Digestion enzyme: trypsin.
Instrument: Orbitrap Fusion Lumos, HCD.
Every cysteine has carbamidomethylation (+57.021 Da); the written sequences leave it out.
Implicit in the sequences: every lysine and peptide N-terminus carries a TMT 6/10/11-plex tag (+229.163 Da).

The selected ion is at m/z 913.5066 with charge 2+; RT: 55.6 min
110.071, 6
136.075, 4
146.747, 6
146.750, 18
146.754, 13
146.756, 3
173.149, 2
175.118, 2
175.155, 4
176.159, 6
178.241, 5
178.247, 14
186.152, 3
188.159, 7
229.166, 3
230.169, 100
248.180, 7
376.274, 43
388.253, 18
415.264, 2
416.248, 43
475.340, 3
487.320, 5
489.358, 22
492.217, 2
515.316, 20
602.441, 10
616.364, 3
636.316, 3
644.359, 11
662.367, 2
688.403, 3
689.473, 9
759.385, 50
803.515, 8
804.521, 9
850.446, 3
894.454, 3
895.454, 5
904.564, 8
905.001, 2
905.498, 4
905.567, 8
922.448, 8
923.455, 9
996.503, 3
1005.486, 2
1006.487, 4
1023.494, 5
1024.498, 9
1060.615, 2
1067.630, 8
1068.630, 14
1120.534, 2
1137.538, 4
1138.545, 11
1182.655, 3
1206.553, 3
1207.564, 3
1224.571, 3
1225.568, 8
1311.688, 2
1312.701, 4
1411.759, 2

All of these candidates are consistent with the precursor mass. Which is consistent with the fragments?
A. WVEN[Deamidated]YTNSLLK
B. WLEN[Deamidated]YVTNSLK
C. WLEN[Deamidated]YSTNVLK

A.

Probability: 0.99
Assigned peaks:
Y immonium 136.075
tag ion 230.169
y1 376.274
a1 388.253
b1 416.248
a2 487.320
y2 489.358
b2 515.316
y3 602.441
a3 616.364
b3 644.359
y4 689.473
b4 759.385
y5 803.515
a5 894.454
y6 904.564
y6 isotope 905.567
b5 922.448
b5 isotope 923.455
b6-H2O 1005.486
b6 1023.494
y7 1067.630
b7 1137.538
y8 1182.655
b8-H2O 1206.553
b8-H2O isotope 1207.564
b8 1224.571
y9 1311.688